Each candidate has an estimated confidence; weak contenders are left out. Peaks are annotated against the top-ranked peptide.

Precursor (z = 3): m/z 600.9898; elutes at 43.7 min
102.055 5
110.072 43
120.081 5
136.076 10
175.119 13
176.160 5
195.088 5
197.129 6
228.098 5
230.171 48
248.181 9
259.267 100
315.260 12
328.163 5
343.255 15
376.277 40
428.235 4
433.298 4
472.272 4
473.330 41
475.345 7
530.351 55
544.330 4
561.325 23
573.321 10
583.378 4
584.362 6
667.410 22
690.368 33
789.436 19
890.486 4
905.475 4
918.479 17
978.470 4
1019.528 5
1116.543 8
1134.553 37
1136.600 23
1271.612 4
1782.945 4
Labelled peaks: {"376.277": "y(1)+ +K[+229.1629]", "473.330": "y(2)+ +P", "530.351": "y(3)+ +G", "667.410": "y(4)+ +H", "343.255": "b(1)+ +[+229.1629]-I", "561.325": "b(2)+ +W[+31.9898]", "690.368": "b(3)+ +E", "789.436": "b(4)+ +V", "918.479": "b(5)+ +E", "1019.528": "b(6)+ +T", "1134.553": "b(7)+ +D", "1271.612": "b(8)+ +H", "1116.543": "b(7)-H2O+", "315.260": "a(1)+", "890.486": "a(5)+", "195.088": "HG internal", "102.055": "Imm-E", "110.072": "Imm-H", "230.171": "whole tag"}
Top hit: [+229.1629]-IW[+31.9898]EVETDHGPK[+229.1629] - fairly high
Mods: a TMT 6/10/11-plex tag on the N-terminus, dioxidation on W2 and a TMT 6/10/11-plex tag on K11
Formula: C75[13C]8H127N17[15N]2O25
Matched intensity: 65%
Bonds covered: 10 of 10
From protein: Spore coat protein S (cotS, P46914)
Protein positions: 36-46
Measured neutral mass: 1799.948 Da
Order not shown by the fragments: none

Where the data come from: The sample is from Bacillus subtilis PY79. Recorded for this sample: strain: PY79; material: mature spores; extract: high pH reversed-phase peptide fraction; fraction: 2. The proteins underwent trypsin digestion. MS/MS acquired on Orbitrap Fusion.